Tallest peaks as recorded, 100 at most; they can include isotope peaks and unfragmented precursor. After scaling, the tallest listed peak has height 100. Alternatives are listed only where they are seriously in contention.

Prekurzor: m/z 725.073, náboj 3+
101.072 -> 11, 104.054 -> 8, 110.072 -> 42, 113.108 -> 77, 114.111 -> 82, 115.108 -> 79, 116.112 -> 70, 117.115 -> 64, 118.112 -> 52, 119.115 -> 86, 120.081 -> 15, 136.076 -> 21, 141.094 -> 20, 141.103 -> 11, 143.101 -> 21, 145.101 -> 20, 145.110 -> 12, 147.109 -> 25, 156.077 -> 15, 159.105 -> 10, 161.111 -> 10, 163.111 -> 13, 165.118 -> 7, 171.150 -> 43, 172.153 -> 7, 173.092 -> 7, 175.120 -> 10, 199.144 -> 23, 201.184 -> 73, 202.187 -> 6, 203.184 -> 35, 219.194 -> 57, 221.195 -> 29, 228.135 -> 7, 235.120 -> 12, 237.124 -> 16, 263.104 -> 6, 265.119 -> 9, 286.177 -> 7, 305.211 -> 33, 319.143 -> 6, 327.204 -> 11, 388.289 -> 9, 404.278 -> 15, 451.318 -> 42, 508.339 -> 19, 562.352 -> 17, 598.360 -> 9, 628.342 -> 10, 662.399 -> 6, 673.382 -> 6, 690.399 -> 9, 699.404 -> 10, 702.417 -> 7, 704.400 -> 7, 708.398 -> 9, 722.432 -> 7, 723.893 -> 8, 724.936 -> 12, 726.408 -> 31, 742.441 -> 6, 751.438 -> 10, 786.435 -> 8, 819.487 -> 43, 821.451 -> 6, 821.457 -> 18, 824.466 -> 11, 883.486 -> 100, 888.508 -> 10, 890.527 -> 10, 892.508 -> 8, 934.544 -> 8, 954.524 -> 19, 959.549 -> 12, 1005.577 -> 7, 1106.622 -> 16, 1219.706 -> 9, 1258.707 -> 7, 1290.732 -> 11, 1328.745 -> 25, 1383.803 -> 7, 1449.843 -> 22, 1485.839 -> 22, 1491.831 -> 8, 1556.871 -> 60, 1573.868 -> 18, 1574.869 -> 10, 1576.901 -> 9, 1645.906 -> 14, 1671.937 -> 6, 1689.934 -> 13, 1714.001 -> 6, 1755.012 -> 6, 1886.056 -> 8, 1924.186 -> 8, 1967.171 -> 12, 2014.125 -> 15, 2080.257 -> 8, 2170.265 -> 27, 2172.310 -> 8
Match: MQK[+304.2054]EITALAPSTM[+15.9949]K[+304.2054]
Estimated probability: 0.99
Mods: an iTRAQ 8-plex tag on K3, oxidation on M13 and an iTRAQ 8-plex tag on K14; Molecular formula: C80[13C]14H165N23[15N]2O28S2; Cleavages seen: 9 of 13; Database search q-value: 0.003
Marked peaks: imm(Q) at 101.072, imm(M) at 104.054, reporter ion at 113.108, reporter ion at 114.111, reporter ion at 115.108, reporter ion at 116.112, reporter ion at 117.115, reporter ion at 118.112, reporter ion at 119.115, tag ion at 305.211, y1 at 451.318, y2 at 598.360, y3 at 699.404, y4-CH4SO at 722.432, y4 at 786.435, y5-CH4SO at 819.487, b4 at 821.451, y5 at 883.486, y6-CH4SO at 890.527, b5 at 934.544, y6 at 954.524, b7 at 1106.622, b8 at 1219.706, b9 at 1290.732

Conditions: Organism: Homo sapiens. Sample details: material: wound scraping; clinical group: neuropathic diabetic foot ulcer. Proteins were cut into peptides with trypsin. Measured on Q Exactive. Note that fragments of known charge are reported as if singly charged.